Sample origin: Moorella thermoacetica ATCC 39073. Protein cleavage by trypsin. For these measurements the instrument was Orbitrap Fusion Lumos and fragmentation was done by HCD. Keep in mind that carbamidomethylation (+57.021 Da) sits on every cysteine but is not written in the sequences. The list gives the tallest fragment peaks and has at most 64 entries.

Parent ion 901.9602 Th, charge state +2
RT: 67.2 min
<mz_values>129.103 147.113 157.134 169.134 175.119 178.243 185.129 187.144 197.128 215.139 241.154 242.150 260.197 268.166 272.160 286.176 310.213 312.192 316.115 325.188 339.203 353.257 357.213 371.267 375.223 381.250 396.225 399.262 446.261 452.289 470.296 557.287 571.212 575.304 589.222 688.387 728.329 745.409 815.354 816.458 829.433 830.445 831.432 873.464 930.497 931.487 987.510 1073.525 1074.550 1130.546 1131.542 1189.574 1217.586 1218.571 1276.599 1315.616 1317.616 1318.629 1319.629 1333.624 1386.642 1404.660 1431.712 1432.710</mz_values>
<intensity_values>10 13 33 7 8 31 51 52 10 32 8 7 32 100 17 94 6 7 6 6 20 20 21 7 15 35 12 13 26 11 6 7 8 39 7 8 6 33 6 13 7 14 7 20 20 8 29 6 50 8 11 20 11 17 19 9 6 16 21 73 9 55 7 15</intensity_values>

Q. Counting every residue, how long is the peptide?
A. 20 residues in total.

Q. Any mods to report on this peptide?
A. No, none.

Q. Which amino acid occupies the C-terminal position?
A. Lysine, i.e. K.

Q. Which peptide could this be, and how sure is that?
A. ALTIAGSDSGGGAGIEADLK
Chance of being right: 99%

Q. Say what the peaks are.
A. 129.103 = y1-H2O, 147.113 = y1, 157.134 = a2, 185.129 = b2, 187.144 = int(LT-CO), 197.128 = int(LT-H2O), 215.139 = int(LT), 242.150 = int(IAG), 260.197 = y2, 268.166 = b3-H2O, 286.176 = b3, 316.115 = int(EAD), 357.213 = y3-H2O, 371.267 = a4, 375.223 = y3, 381.250 = b4-H2O, 399.262 = b4, 446.261 = y4, 452.289 = b5-H2O, 470.296 = b5, 575.304 = y5, 688.387 = y6, 745.409 = y7, 873.464 = y9, 930.497 = y10, 987.510 = y11, 1074.550 = y12, 1189.574 = y13, 1276.599 = y14, 1315.616 = y15-H2O, 1333.624 = y15, 1386.642 = y16-H2O, 1404.660 = y16

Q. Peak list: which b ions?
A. b2, b3, b4 and b5.

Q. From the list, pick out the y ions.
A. y1, y2, y3, y4, y5, y6, y7, y9, y10, y11, y12, y13, y14, y15 and y16.

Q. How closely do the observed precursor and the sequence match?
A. The error is 0.0 ppm relative to the theoretical m/z of 901.9602.